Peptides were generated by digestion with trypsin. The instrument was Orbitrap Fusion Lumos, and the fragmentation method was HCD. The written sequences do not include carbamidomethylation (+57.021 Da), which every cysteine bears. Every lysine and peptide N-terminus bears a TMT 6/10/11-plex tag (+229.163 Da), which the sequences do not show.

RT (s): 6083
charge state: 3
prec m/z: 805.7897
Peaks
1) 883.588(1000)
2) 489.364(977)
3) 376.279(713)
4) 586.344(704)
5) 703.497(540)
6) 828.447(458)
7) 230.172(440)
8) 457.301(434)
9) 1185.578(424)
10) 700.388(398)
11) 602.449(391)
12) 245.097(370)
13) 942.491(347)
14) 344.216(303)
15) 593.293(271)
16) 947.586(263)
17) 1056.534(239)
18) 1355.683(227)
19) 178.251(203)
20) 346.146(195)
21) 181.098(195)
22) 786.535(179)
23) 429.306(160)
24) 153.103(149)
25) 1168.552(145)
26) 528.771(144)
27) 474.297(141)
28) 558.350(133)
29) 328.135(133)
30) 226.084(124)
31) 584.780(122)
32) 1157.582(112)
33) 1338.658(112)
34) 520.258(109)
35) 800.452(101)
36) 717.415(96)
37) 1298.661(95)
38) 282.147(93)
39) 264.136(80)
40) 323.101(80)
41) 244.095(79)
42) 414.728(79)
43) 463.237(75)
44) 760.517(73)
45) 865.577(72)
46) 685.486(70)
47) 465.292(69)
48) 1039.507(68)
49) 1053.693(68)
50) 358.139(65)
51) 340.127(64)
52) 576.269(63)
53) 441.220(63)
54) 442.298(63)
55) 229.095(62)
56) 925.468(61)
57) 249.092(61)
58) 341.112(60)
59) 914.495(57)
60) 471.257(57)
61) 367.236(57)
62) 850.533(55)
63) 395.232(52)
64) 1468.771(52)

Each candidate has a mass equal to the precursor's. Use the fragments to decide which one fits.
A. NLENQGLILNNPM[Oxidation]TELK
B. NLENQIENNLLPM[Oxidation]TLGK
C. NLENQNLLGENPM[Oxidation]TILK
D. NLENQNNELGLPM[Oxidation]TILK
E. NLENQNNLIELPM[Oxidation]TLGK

Candidate D: NLENQNNELGLPM[Oxidation]TILK. Compare the matched b and y ions: 7 for A, 7 for B, 14 for C, 18 for D and 8 for E.

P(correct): 0.99
Ions assigned: 226.084 [int EN-H2O], 229.095 [int NN], 230.172 [tag ion], 244.095 [int EN], 245.097 [int PM[Oxidation]], 249.092 [int M[Oxidation]T], 328.135 [int PM[Oxidation]T-H2O], 340.127 [int NNE-H2O], 344.216 [b1], 346.146 [int PM[Oxidation]T], 358.139 [int NNE], 376.279 [y1], 429.306 [a2], 442.298 [y6-CH4SO++], 457.301 [b2], 465.292 [y6-H2O++], 474.297 [y6++], 489.364 [y2], 558.350 [a3], 586.344 [b3], 602.449 [y3], 685.486 [y4-H2O], 700.388 [b4], 703.497 [y4], 786.535 [y5-CH4SO], 800.452 [a5], 828.447 [b5], 850.533 [y5], 883.588 [y6-CH4SO], 914.495 [a6], 925.468 [b6-NH3], 942.491 [b6], 947.586 [y6], 1039.507 [b7-NH3], 1053.693 [y8-CH4SO], 1056.534 [b7], 1157.582 [a8], 1168.552 [b8-NH3], 1185.578 [b8], 1298.661 [b9], 1338.658 [b10-NH3], 1355.683 [b10], 1468.771 [b11]